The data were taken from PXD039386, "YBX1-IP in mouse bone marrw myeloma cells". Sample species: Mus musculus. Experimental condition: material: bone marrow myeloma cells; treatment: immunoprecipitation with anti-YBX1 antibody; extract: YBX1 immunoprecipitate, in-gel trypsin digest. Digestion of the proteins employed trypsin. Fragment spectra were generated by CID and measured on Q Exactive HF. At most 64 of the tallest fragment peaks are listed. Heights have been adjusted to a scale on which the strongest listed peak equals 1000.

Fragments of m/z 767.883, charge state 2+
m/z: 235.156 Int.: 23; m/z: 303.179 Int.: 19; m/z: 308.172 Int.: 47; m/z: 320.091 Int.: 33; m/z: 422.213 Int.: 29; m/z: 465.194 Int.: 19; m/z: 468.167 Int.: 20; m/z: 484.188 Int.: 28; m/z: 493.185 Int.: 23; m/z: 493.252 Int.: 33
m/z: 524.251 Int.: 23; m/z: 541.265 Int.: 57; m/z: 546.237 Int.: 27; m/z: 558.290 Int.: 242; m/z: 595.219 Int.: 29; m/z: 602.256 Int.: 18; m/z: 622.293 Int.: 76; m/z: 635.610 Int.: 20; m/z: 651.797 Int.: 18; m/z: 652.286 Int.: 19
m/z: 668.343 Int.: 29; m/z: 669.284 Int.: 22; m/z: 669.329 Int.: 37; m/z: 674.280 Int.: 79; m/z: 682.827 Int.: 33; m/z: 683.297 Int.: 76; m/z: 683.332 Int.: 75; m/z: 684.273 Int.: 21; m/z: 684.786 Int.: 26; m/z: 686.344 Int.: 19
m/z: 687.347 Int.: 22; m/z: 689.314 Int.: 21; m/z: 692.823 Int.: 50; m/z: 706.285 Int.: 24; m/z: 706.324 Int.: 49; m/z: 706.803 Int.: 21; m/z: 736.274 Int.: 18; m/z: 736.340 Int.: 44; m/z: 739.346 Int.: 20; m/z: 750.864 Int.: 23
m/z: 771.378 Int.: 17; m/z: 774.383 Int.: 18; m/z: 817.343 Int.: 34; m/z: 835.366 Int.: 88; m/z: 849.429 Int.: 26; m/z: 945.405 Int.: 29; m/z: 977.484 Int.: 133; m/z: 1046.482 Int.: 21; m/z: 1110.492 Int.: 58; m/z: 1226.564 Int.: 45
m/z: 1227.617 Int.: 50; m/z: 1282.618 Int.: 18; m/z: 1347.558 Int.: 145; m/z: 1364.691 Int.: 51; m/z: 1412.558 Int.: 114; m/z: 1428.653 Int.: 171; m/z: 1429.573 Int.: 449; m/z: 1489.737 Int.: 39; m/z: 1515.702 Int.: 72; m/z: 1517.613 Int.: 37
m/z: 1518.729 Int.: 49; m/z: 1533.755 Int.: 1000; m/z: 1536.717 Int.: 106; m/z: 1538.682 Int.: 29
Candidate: (+57.02)-IHNAENIQPGEQK
Confidence in the match: about even, 60%
Other contenders: IH(+57.02)NAENIQPGEQK - less likely, 25%
Protein's organism: Mus musculus
Precursor neutral mass: 1533.751 Da
Labelled peaks (top candidate): 558.290 (y5); 977.484 (b8); 622.293 (b5); 541.265 (y5-17); 1227.617 (y11); 308.172 (b2); 736.340 (b6); 669.329 (y6-17); 493.252 (b4); 682.827 (y12^2); 668.343 (y6-18); 422.213 (b3); 849.429 (b7); 686.344 (y6)